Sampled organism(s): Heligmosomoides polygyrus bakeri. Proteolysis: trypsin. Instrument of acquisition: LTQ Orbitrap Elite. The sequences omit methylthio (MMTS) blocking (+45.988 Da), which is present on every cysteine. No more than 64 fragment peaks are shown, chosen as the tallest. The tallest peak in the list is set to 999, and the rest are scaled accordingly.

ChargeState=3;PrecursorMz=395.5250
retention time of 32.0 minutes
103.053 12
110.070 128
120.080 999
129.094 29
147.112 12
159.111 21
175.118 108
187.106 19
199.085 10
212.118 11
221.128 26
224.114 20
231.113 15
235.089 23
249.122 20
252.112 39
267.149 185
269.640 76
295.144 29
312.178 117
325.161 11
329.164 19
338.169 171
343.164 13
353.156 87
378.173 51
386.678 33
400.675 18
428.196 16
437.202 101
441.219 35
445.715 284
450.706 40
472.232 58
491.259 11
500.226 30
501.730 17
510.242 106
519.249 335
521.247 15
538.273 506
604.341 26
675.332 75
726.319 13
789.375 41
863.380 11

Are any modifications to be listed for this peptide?
No, none to report.

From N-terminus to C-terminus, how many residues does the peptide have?
9 residues in total.

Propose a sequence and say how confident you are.
FFTNHPEHR
Match confidence: 0.99

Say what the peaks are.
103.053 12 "?"
110.070 128 "H immonium"
120.080 999 "F immonium"
129.094 29 "?"
147.112 12 "?"
159.111 21 "?"
175.118 108 "y1"
187.106 19 "?"
199.085 10 "?"
212.118 11 "?"
221.128 26 "int. FT-CO"
224.114 20 "?"
231.113 15 "int. FT-H2O"
235.089 23 "?"
249.122 20 "int. FT"
252.112 39 "?"
267.149 185 "a2"
269.640 76 "y4(2+)"
295.144 29 "b2"
312.178 117 "y2"
325.161 11 "?"
329.164 19 "y5-H2O(2+)"
338.169 171 "y5(2+)"
343.164 13 "?"
353.156 87 "int. TNH"
378.173 51 "?"
386.678 33 "y6-NH3(2+)"
400.675 18 "?"
428.196 16 "b7-H2O(2+)"
437.202 101 "b7(2+)"
441.219 35 "y3"
445.715 284 "y7(2+)"
450.706 40 "?"
472.232 58 "?"
491.259 11 "?"
500.226 30 "int. FTNH"
501.730 17 "?"
510.242 106 "?"
519.249 335 "y8(2+)"
521.247 15 "y4-NH3"
538.273 506 "y4"
604.341 26 "?"
675.332 75 "y5"
726.319 13 "?"
789.375 41 "y6"
863.380 11 "?"